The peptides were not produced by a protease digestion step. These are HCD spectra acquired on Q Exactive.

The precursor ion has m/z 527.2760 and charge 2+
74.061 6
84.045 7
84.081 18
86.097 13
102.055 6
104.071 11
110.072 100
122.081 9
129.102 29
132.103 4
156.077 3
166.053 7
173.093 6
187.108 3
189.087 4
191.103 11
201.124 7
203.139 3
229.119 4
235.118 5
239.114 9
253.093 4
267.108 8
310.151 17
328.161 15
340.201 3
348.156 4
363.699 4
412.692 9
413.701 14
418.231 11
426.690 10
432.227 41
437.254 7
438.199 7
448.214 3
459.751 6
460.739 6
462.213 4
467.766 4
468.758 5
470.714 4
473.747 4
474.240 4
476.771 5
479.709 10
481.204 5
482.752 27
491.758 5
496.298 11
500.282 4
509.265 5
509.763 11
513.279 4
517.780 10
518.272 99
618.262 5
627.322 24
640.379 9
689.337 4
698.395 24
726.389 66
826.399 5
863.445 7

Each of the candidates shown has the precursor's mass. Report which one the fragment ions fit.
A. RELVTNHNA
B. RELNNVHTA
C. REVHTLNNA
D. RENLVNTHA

B, namely RELNNVHTA.

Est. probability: 0.99
Ion assignments:
| m/z | ion |
|---|---|
| 74.061 | T immonium |
| 84.045 | E-H2O immonium |
| 86.097 | L/I immonium |
| 102.055 | E immonium |
| 110.072 | H immonium |
| 173.093 | y2-H2O |
| 191.103 | y2 |
| 239.114 | int. HT |
| 310.151 | y3-H2O |
| 328.161 | y3 |
| 363.699 | b6++ |
| 432.227 | b7++ |
| 473.747 | b8-H2O++ |
| 474.240 | b8-NH3++ |
| 482.752 | b8++ |
| 513.279 | b4 |
| 518.272 | parent-H2O++ |
| 627.322 | b5 |
| 698.395 | a6 |
| 726.389 | b6 |
| 863.445 | b7 |
Probably mixed in: VEHDHPHAL [z=2] - y1 132.103, y2 203.139, b2 229.119, y3 340.201, y4 437.254, b4 481.204, b5 618.262, y6 689.337, y7 826.399